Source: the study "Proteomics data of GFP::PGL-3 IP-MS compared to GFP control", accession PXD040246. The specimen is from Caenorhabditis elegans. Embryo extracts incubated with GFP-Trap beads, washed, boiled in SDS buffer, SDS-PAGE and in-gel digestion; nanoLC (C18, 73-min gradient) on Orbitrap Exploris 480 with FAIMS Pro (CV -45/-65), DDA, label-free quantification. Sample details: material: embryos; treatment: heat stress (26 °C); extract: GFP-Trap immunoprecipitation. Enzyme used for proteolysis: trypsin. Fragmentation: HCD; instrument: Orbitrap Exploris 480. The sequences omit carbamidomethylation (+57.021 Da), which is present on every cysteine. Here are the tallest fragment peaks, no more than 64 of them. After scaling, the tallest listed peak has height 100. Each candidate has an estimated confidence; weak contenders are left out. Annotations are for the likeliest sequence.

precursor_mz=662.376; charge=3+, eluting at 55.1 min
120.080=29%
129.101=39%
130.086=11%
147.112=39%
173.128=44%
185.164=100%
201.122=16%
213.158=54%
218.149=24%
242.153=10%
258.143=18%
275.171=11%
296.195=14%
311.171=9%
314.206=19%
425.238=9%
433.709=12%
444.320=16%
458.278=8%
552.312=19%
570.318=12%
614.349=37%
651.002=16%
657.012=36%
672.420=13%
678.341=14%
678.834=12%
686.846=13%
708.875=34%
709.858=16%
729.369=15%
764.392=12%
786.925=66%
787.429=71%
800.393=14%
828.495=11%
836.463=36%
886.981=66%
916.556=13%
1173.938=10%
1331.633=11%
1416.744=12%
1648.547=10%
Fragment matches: y1 +K (147.112), y2 +A (218.149), y4 +LL (444.320), y6 +ID (672.420), y8²⁺ +KD (458.278), y13 (1416.744), y13²⁺ (708.875), y15²⁺ +GV (786.925), y16²⁺ +V (836.463), y17²⁺ +T (886.981), b2 +LV (213.158), b3 +T (314.206), y1-H2O (129.101), y1-NH3 (130.086), y2-NH3 (201.122), b3-H2O (296.195), a2 (185.164), internal-TVG (258.143), y15²⁺ 13C (787.429)
Matches:
#1 LVTVGVDDSAIKDIDLLAK (near certain)
Bonds covered: 9 of 18
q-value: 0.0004
Species: Caenorhabditis elegans